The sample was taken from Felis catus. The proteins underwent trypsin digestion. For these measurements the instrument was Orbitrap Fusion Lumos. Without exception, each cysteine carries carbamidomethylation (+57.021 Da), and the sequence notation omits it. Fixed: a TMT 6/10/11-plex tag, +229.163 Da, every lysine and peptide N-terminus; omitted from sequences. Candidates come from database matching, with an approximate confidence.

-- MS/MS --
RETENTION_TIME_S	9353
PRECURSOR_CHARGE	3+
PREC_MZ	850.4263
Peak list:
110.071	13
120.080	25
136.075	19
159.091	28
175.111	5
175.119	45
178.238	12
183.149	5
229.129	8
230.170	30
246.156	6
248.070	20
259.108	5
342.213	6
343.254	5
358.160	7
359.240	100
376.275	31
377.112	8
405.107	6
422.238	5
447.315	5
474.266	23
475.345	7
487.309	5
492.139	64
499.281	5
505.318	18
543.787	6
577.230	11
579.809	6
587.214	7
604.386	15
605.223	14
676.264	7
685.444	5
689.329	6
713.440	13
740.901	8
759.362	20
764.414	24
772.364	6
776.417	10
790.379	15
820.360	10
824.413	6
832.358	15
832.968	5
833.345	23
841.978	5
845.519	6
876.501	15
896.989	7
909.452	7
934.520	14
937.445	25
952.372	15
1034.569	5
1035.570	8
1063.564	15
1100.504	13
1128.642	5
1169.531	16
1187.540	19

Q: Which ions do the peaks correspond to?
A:
120.080,imm F
136.075,imm Y
159.091,imm W
230.170,tag ion
376.275,y1+
487.309,y2-H2O+
505.318,y2+
604.386,y3+
689.329,b4+
764.414,y4+
772.364,b5-H2O+
790.379,b5+
909.452,a6+
934.520,y6+
937.445,b6+
1063.564,y7+
1100.504,b7+
1169.531,b8-H2O+
1187.540,b8+

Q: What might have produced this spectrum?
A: SEENTFYSWLEGLCVEK (confidence 99%)

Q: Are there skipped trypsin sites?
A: Count: 0.